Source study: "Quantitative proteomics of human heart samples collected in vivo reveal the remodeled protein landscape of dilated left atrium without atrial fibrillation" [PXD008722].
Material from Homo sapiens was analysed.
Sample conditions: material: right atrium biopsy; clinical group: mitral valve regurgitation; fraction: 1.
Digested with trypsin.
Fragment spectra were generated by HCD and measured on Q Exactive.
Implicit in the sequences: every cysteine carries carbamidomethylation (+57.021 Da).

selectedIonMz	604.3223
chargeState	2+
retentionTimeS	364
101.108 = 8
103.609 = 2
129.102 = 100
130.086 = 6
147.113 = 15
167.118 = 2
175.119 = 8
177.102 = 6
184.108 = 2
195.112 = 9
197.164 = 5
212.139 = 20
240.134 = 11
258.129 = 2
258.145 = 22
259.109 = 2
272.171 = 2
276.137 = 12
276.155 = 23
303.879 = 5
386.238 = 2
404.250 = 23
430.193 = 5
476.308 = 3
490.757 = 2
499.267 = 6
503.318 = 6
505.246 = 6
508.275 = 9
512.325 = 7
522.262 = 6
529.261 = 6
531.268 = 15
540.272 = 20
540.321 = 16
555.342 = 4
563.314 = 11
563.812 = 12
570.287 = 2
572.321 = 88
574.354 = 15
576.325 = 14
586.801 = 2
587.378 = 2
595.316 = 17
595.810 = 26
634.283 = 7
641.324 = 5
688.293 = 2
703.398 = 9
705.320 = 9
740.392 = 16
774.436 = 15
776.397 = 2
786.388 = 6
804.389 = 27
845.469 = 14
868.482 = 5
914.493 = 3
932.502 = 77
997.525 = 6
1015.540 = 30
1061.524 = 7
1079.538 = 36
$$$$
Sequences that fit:
* KM(ox)SAAEAVKEK	0.99
Modified residues: oxidation on M2
Error: +1.8 ppm
Intensity explained: 74%
Bonds covered: 10 of 10
Organism: Homo sapiens
Stretches of unproven order: none
Peak annotations:
- 101.11: a1
- 129.10: y1-H2O
- 130.09: y1-NH3
- 147.11: y1
- 212.14: b2-CH4SO
- 258.13: b2-H2O
- 258.15: y2-H2O
- 259.11: b2-NH3
- 276.14: b2
- 276.16: y2
- 386.24: y3-H2O
- 404.25: y3
- 503.32: y4
- 505.25: b5
- 508.28: y10-CH4SO++
- 522.26: b10-H2O++
- 531.27: b10++
- 540.27: y10++
- 570.29: b6-CH4SO
- 572.32: precursor-CH4SO++
- 574.35: y5
- 595.32: precursor-H2O++
- 595.81: precursor-NH3++
- 634.28: b6
- 641.32: b7-CH4SO
- 688.29: b7-NH3
- 703.40: y6
- 705.32: b7
- 740.39: b8-CH4SO
- 774.44: y7
- 776.40: a8
- 804.39: b8
- 845.47: y8
- 868.48: b9-CH4SO
- 997.53: b10-CH4SO
- 1015.54: y10-CH4SO
- 1061.52: b10
- 1079.54: y10